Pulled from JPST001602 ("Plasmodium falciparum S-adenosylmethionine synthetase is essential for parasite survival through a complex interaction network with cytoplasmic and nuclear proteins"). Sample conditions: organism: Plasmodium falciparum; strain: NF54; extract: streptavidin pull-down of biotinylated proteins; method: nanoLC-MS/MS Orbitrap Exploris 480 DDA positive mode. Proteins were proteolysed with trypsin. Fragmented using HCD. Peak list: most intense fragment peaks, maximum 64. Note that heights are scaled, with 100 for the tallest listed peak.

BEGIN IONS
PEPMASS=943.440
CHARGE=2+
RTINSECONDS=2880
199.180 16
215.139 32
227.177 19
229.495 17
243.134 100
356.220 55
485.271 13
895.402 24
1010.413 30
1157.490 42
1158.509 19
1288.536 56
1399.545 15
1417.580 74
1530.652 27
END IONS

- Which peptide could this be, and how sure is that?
  IELIEMFDEFEEWR (secure, 99%)

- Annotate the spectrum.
  * 243.134 = b(2)
* 1417.580 = y(10)
* 1288.536 = y(9)
* 356.220 = b(3)
* 1157.490 = y(8)
* 215.139 = a(2)
* 1010.413 = y(7)
* 1530.652 = y(11)
* 895.402 = y(6)
* 227.177 = internal-LI
* 199.180 = internal-LI-CO
* 1399.545 = y(10)-H2O

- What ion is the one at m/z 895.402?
  The peak at m/z 895.402 comes from y(6), that is, the last 6 residues (EFEEWR), charge 1+.

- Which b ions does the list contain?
  b2 and b3.